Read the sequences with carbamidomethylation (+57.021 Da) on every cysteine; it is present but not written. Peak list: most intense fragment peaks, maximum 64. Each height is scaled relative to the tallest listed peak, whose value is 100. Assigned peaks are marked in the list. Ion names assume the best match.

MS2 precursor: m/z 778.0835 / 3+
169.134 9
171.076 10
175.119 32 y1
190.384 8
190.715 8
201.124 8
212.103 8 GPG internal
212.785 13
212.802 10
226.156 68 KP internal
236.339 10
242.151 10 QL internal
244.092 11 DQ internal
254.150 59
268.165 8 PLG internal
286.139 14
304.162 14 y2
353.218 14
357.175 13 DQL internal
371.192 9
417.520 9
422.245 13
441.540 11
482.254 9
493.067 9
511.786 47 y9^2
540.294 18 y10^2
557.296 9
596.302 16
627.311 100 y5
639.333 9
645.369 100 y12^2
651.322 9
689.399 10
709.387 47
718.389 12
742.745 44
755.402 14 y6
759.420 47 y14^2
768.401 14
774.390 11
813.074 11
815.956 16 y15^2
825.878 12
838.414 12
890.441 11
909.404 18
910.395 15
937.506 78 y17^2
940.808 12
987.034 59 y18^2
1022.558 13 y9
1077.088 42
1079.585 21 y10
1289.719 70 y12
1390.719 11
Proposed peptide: (ac)-M(ox)GLVDQLVEPLGPGLKPPEER (90%)
Molecular formula: C103H170N26O33S
Order taken from the database: M1-L3, D5-Q6, V8-E9, P10-L11, P13-L15, P17-E19

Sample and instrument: The sample material stems from Homo sapiens. Sample details: material: lung tissue; clinical group: adjacent non-malignant lung tissue; method: nanoLC-MS/MS, Q Exactive Plus, data-dependent, label-free. Proteins were digested with trypsin. Peptide fragmentation: HCD.